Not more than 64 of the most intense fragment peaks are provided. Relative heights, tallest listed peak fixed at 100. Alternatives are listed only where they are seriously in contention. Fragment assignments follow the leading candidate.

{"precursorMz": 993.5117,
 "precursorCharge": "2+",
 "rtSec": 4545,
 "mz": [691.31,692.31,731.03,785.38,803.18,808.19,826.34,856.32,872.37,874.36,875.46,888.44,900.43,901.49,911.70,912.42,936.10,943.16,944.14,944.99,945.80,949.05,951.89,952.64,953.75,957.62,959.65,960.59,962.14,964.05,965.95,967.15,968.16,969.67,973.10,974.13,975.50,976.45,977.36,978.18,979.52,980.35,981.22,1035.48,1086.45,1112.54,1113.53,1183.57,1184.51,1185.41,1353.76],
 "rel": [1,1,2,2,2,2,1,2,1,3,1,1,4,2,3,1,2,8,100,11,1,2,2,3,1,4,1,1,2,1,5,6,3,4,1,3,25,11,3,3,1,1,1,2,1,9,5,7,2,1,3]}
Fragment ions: 856.32 b9-H2O, 874.36 b9, 875.46 b9 iso1, 900.43 y8, 901.49 y8 iso1, 943.16 y18^2, 1112.54 y10, 1113.53 y10 iso1, 1353.76 y13
Putative peptide: TPDATFGIAPDPSVESILR
Confidence in the match: 0.90
PTMs: none
Monoisotopic mass: 1985.0106 Da
Precursor mass error: -0.9 ppm
Matched intensity: 14%
Cleavages seen: 4 of 18
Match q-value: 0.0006

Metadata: Proteolysis was carried out with trypsin. Which fragmentation method? CID. Fragment tolerance: 0.5 m/z.